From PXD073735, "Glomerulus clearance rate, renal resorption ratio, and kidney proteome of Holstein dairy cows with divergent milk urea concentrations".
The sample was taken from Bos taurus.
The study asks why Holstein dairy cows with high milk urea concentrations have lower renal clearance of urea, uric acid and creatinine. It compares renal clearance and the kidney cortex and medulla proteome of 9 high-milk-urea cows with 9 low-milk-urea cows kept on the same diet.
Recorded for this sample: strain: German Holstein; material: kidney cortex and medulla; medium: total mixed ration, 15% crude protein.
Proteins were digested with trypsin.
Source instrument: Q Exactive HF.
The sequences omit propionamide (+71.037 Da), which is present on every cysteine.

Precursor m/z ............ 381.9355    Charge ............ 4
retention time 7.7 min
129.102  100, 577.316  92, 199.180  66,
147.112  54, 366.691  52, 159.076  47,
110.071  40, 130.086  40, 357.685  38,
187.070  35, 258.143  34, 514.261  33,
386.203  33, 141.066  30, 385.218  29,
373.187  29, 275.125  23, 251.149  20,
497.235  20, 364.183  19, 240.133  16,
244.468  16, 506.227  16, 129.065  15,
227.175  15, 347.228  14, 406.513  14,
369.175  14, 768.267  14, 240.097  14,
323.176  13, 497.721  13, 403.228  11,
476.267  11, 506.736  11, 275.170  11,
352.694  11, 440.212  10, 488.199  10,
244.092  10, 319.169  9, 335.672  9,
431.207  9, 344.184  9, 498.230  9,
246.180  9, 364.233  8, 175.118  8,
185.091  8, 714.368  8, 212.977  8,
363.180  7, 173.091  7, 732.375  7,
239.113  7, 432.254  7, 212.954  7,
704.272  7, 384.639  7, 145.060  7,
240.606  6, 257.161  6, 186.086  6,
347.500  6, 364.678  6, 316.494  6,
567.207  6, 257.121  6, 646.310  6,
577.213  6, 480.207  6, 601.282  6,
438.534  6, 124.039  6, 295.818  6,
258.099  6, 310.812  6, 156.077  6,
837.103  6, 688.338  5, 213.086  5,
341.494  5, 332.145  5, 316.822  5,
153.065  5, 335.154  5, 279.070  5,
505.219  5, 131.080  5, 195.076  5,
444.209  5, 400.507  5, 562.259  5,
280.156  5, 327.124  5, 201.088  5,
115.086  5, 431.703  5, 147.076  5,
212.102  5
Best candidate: IIHHSGSM(+15.99)DQQQK
Confidence: 99%
Next best: none
Elemental formula: C62H101N21O22S
Monoisotopic mass: 1523.7151 Da
Precursor mass error: -1.4 ppm
Intensity explained: 45%
Bond coverage: 10 of 12
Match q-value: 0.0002
Species: Bos taurus
Observed mass: 1523.713 Da
Fragment assignments: 110.071 is immonium H, 129.102 is y1-H2O, 130.086 is y1-NH3, 147.112 is y1, 199.180 is a2, 227.175 is b2, 251.149 is b4^2, 257.161 is y2-H2O, 258.143 is y2-NH3, 275.170 is y2, 323.176 is b6^2, 357.685 is b7-H2O^2, 364.233 is b3, 366.691 is b7^2, 385.218 is y3-H2O, 386.203 is y3-NH3, 403.228 is y3, 431.207 is b8-H2O^2, 440.212 is b8^2, 497.721 is b9^2, 514.261 is y4-NH3, 646.310 is y5, 714.368 is b7-H2O, 732.375 is b7